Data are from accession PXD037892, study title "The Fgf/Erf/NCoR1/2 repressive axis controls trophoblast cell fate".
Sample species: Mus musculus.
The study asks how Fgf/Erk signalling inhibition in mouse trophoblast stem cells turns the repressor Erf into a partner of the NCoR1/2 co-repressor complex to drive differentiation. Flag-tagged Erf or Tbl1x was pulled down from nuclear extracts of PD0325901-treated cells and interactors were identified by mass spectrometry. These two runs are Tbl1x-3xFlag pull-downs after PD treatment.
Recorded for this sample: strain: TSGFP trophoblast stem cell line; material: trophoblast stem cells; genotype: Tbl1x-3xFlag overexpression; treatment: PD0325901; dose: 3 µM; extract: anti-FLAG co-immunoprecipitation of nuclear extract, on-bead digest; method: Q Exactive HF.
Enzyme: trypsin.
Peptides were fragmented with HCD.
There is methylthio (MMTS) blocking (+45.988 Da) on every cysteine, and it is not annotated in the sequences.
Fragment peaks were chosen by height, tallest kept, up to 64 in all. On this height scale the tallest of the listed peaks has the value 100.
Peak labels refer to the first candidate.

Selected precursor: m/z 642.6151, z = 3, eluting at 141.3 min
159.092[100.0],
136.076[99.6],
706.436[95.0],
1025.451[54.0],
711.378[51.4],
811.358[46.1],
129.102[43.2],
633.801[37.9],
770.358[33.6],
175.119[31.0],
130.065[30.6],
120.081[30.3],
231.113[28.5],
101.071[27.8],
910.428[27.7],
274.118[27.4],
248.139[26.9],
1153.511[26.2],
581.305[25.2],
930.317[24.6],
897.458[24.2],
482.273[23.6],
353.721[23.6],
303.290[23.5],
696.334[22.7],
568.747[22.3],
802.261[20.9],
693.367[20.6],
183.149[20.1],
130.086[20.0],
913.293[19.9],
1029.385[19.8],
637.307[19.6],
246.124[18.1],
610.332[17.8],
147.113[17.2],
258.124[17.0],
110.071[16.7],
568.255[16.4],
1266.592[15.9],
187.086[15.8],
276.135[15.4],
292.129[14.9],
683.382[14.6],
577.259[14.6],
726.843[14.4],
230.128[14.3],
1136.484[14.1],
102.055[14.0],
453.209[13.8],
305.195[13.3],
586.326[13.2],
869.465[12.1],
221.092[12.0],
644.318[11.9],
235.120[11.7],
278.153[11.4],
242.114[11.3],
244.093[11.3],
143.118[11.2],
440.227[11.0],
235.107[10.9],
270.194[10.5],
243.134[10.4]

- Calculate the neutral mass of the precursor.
  1924.823 Da, i.e. (m/z − 1.00728) × 3.

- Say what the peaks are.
  147.113 y1 +K, 802.261 y6, 930.317 y7 +Q, 1029.385 y8 +V, 270.194 b2 +RI, 482.273 b4 +PD, 610.332 b5 +Q, 711.378 b6 +T, 897.458 b7 +W, 129.102 y1-18, 130.086 y1-17, 913.293 y7-17, 175.119 b3-18^2, 693.367 b6-18, 440.227 b7-18^2, 683.382 a6, 869.465 a7, 101.071 imm(Q), 102.055 imm(E), 159.092 imm(W)

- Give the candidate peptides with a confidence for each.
  RIPDQTWVQCDECLK
P(correct): 0.99
Likely co-fragmented peptide: QFISWLQDVDDKYDR (3+, m/z 643.31): 276.135 b2, 453.209 y3, 581.305 y4, 696.334 y5, 811.358 y6, 910.428 y7, 1025.451 y8, 1153.511 y9, 1266.592 y10